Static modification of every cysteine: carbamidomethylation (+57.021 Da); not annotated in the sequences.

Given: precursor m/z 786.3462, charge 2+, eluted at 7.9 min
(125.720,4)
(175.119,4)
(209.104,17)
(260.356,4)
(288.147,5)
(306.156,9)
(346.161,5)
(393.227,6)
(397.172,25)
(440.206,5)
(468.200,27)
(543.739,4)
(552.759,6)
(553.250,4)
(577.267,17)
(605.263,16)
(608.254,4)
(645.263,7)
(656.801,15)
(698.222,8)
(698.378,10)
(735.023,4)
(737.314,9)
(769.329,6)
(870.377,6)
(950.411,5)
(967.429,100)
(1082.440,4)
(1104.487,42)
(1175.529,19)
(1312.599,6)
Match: VCHAHPTCSEAFR (99%)
PTMs: only the fixed ones | Formula: C65H98N22O20S2 | Precursor mass error: +0.6 ppm | Bonds covered: 8 of 12 | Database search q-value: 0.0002 | Order taken from the database: V1-C2, C8-E10, A11-F12
Fragment annotation: {"y1": 175.119, "HA internal": 209.104, "AHP internal": 306.156, "HAH internal": 346.161, "y3": 393.227, "b3": 397.172, "a4": 440.206, "b4": 468.200, "y9-18^2": 543.739, "a5": 577.267, "b5": 605.263, "y11^2": 656.801, "y6": 769.329, "y7": 870.377, "y8-17": 950.411, "y8": 967.429, "y9": 1104.487, "y10": 1175.529, "y11": 1312.599}

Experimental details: Digested with trypsin. Tandem mass spectra were obtained on Q Exactive HF.